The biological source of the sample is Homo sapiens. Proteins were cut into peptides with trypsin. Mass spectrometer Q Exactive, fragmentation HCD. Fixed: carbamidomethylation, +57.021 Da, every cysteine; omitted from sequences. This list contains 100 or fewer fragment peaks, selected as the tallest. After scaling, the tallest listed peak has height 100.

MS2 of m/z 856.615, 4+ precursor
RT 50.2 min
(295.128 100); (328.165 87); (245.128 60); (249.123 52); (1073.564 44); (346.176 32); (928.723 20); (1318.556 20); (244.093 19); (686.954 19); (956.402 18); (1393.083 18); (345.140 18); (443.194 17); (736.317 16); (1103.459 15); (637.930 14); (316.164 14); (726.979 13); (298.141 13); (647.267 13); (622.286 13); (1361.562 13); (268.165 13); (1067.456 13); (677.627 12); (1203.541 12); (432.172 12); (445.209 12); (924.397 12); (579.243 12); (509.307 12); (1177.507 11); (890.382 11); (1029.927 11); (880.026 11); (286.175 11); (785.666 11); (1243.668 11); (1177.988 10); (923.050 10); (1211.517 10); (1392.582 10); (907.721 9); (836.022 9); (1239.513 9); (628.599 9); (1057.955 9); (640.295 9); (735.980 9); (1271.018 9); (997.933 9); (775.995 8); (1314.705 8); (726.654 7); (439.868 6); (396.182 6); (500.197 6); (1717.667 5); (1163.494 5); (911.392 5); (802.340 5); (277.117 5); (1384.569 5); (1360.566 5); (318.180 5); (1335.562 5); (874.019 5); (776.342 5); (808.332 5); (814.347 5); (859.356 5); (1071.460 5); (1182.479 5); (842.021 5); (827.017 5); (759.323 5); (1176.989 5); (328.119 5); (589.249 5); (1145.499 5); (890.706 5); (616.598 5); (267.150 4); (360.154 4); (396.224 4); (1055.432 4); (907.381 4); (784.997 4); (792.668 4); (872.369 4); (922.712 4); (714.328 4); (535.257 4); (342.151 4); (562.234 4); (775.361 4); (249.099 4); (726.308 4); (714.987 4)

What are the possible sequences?
1. FPAESDKDALEDHM[Oxidation]DGHFFFSTQDPFTFE (prob. 98%)

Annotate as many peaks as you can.
y2 (295.128); int PFT-H2O (328.165); b2 (245.128); int PFT (346.176); b24+++ (928.723); b12 (1318.556); b18+++ (686.954); b17++ (956.402); b24++ M+1 (1393.083); int TQD (345.140); b19+++ M+1 (736.317); b19++ (1103.459); b17+++ (637.930); b3 (316.164); int PAE (298.141); b6 (647.267); y5-H2O (622.286); b11 (1203.541); int STQD (432.172); b4 (445.209); b8 (890.382); b18++ (1029.927); b21-H2O++ (1211.517); b24++ (1392.582); y5 (640.295); b19+++ (735.980); b22++ (1271.018); y3 (396.182); int PAESD (500.197); y15++ (911.392); y2-H2O (277.117); b15++ (859.356); y9 (1071.460); b20++ (1176.989); int DPF (360.154); b20+++ (784.997); b8-H2O (872.369); b7 (775.361)

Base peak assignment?
The m/z 295.128 peak is y2, meaning the last 2 residues (FE), charge 1+.